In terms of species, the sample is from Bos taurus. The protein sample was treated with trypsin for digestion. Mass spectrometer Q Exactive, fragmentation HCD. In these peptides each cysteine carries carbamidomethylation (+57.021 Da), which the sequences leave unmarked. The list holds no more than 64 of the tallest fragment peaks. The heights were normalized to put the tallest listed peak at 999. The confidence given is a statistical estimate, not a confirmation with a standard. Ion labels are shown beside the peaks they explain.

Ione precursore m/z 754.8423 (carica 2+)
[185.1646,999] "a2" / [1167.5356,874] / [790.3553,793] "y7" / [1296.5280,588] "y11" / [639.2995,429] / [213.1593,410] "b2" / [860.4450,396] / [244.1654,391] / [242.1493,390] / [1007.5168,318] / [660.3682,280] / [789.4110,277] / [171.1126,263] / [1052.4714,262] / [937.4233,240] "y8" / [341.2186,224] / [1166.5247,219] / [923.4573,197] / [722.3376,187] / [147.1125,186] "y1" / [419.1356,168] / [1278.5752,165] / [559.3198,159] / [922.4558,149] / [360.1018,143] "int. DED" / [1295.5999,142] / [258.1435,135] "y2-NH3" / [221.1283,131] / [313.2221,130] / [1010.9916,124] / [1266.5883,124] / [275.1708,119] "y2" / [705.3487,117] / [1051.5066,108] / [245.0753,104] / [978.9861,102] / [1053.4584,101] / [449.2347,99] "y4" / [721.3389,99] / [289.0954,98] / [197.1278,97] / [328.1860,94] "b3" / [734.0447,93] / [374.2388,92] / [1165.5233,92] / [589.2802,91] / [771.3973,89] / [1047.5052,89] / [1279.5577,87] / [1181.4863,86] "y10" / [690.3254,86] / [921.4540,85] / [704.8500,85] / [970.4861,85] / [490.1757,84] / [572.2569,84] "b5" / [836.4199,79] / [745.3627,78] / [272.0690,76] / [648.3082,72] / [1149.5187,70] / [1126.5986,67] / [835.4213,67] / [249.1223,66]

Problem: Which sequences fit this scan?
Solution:
* LVDEDFPEDSSQK (0.99)
Another precursor seems to contribute: LGAVDESLSEETQK (2+), giving b2 171.11, b3 242.15, b4 341.22, y6 721.34, y8 921.45, y10 1165.52